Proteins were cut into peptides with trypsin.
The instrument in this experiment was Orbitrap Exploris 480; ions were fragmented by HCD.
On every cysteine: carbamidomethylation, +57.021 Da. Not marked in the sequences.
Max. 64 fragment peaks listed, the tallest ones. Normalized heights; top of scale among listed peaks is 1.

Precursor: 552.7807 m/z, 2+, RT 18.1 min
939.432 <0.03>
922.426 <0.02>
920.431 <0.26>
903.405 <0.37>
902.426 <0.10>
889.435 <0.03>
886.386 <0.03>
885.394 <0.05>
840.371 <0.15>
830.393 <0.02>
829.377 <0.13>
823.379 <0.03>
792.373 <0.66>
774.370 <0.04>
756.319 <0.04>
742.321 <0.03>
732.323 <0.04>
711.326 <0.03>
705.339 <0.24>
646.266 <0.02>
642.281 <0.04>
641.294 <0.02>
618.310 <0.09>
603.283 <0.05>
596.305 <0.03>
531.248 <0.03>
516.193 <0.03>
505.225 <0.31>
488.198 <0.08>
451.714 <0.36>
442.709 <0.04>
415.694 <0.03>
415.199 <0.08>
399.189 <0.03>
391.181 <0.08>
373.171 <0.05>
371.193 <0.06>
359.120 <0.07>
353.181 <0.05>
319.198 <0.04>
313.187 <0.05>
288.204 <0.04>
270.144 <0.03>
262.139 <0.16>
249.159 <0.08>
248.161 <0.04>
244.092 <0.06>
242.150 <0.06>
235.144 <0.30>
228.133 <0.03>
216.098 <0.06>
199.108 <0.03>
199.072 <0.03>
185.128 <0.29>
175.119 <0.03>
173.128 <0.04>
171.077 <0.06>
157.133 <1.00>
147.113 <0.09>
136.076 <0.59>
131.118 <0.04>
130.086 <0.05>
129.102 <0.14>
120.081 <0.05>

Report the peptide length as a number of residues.
Residue count: 10.

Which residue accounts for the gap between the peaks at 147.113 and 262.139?
The gap equals 115.026 and corresponds to aspartate (D), which has a residue mass of 115.027.

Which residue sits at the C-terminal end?
K, lysine.

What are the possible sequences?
{"ALQSSINEDK": "secure, 99%"}

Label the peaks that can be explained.
129.10  y1-H2O
130.09  y1-NH3
147.11  y1
157.13  a2
185.13  b2
216.10  int. QS
228.13  int. IN
242.15  int. LQ
244.09  int. NE
262.14  y2
313.19  b3
359.12  int. NED
373.17  y3-H2O
391.18  y3
451.71  y8-H2O^2+
488.20  y4-NH3
505.23  y4
618.31  y5
705.34  y6
792.37  y7
902.43  y8-H2O
903.41  y8-NH3
920.43  y8

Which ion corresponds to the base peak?
At m/z 157.133: a2, corresponding to the first 2 residues (AL), charge 1+, minus CO.

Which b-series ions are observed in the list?
b2 and b3.

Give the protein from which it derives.
UPF0352 protein YejL (yejL, P0AD26, Escherichia coli), residues 64 to 73.